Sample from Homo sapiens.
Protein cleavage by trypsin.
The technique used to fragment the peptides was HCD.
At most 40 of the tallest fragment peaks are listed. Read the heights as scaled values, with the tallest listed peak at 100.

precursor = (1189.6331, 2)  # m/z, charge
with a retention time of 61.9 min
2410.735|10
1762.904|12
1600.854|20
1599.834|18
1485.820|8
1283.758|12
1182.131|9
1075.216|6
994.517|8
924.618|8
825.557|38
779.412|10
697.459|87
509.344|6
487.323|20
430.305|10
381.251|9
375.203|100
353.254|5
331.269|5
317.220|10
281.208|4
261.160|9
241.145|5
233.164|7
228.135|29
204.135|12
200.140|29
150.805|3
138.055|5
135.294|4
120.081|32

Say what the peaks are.
y(2) +GK = 204.135, y(3) +L = 317.220, y(4) +L = 430.305, y(5) +G = 487.323, y(7) +PL = 697.459, y(8) +K = 825.557, y(9) +V = 924.618, y(12) +NNM = 1283.758, y(14) +SD = 1485.820, y(15) +N = 1599.834, y(16) +Y = 1762.904, b(2) +NL = 228.135, b(3) +F = 375.203, b(6) +LQY = 779.412, a(2) = 200.140, int LF-CO = 233.164, int LF = 261.160, int PLGL = 381.251, immonium F = 120.081

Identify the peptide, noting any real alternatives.
NLFLQYNSDNNMVKPLGLLGK [secure]

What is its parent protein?
Retinoic acid early transcript 1E (RAET1E, Q8TD07), residues 59 to 79.

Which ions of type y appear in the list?
y2, y3, y4, y5, y7, y8, y9, y12, y14, y15 and y16.

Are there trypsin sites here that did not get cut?
No missed cleavages.

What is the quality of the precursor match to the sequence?
Calculated m/z 1189.6305 implies an error of +2.2 ppm.